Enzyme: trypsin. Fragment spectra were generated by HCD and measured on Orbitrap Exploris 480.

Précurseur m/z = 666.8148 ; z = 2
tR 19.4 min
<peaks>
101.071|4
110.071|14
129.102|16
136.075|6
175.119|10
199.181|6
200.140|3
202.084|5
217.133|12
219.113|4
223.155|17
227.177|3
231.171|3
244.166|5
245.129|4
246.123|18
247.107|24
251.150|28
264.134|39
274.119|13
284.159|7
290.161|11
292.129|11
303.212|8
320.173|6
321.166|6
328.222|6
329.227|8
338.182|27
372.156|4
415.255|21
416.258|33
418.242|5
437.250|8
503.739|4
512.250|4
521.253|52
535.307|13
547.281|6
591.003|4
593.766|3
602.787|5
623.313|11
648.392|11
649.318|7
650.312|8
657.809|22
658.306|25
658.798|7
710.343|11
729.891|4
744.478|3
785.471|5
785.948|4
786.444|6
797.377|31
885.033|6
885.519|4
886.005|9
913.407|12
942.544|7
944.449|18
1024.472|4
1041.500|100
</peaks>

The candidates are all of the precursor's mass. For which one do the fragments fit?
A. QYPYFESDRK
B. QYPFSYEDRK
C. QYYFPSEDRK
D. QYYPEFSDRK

Answer: B
Counting the matched b and y ions gives 8 for A, 11 for B, 8 for C and 7 for D.

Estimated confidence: confident
Fragment ions: a1 = 101.07, y1-H2O = 129.10, imm Y = 136.08, int PF-CO = 217.13, int PF = 245.13, a2 = 264.13, b2-H2O = 274.12, b2 = 292.13, y2 = 303.21, b3-NH3 = 372.16, y3 = 418.24, y8-H2O++ = 512.25, y8++ = 521.25, y4 = 547.28, b9++ = 593.77, y9++ = 602.79, prec-H2O++ = 657.81, prec-NH3++ = 658.31, y5 = 710.34, y6 = 797.38, y7 = 944.45, y8-NH3 = 1024.47, y8 = 1041.50